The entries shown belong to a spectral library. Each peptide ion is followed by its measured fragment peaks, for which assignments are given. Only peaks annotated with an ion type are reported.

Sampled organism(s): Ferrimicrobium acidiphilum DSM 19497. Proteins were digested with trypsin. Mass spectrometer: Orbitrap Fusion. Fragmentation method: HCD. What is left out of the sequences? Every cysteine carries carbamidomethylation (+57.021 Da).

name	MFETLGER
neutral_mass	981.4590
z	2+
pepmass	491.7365
- 104.053 (19) (imm(M))
- 120.081 (6) (imm(F))
- 175.119 (4) (y1)
- 249.124 (3) (int. FE-28)
- 251.121 (67) (a2)
- 277.119 (6) (int. FE)
- 279.116 (21) (b2)
- 344.156 (3) (y3-17)
- 360.156 (1) (int. FET-18)
- 361.184 (15) (y3)
- 378.167 (2) (int. FET)
- 408.159 (6) (b3)
- 417.211 (4) (y7-18^2)
- 426.214 (1) (y7^2)
- 474.268 (12) (y4)
- 482.731 (2) (parent-18^2)
- 509.203 (1) (b4)
- 575.316 (40) (y5)
- 686.347 (12) (y6-18)
- 704.359 (100) (y6)
- 833.424 (4) (y7-18)
- 851.427 (54) (y7)
Probability: 99%

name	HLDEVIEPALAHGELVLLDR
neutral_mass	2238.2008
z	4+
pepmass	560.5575
- 243.134 (4) (int. IE)
- 251.151 (6) (b2)
- 403.229 (7) (y3)
- 468.605 (12) (y13^3)
- 468.939 (20) (y13^3 iso1)
- 495.219 (21) (b4)
- 516.316 (15) (y4)
- 526.302 (6) (y9^2)
- 594.291 (67) (b5)
- 615.377 (7) (y5)
- 618.361 (13) (y11^2)
- 653.882 (12) (y12^2)
- 702.407 (100) (y13^2)
- 707.375 (28) (b6)
- 757.921 (18) (y14-18^2)
- 758.430 (20) (y14-18^2 iso1)
- 766.925 (13) (y14^2)
- 823.477 (5) (y15^2)
- 836.421 (11) (b7)
- 914.532 (16) (y8)
- 1051.591 (13) (y9)
- 1122.624 (10) (y10)
Probability: 99%